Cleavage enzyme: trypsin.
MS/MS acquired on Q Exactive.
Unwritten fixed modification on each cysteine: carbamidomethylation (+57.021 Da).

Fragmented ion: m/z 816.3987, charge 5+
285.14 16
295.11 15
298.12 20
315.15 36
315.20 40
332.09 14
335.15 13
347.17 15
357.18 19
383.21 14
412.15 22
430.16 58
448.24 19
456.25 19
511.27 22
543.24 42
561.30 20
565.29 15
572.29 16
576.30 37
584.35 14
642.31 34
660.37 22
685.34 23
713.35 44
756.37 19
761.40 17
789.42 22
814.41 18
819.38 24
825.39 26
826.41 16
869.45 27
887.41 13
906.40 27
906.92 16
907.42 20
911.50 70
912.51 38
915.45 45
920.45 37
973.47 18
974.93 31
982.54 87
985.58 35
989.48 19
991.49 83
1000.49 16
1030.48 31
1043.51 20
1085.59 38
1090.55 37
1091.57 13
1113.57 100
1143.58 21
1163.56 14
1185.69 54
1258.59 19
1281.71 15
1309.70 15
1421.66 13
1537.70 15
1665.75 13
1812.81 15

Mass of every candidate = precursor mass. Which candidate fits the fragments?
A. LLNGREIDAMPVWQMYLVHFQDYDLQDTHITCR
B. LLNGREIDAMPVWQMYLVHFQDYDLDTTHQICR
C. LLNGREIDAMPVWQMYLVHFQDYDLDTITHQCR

It is B, LLNGREIDAMPVWQMYLVHFQDYDLDTTHQICR. Looking at matched b and y ions, we get 13 for A, 19 for B and 15 for C.

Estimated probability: 99%
Fragment annotation: b10 (1113.57), b9 (982.54), b8 (911.50), y7 (915.45), y5 (713.35), y4 (576.30), int PVWQM (642.31), y15++ (974.93), y8 (1030.48), b15-NH3++ (869.45), y14++ (906.40), int PVWQ (511.27), y9 (1143.58), y5++ (357.18), y3 (448.24), y10 (1258.59), b8++ (456.25), y6 (814.41), y9++ (572.29), a12 (1281.71), b12 (1309.70), int PVW (383.21), y11 (1421.66), y2 (335.15)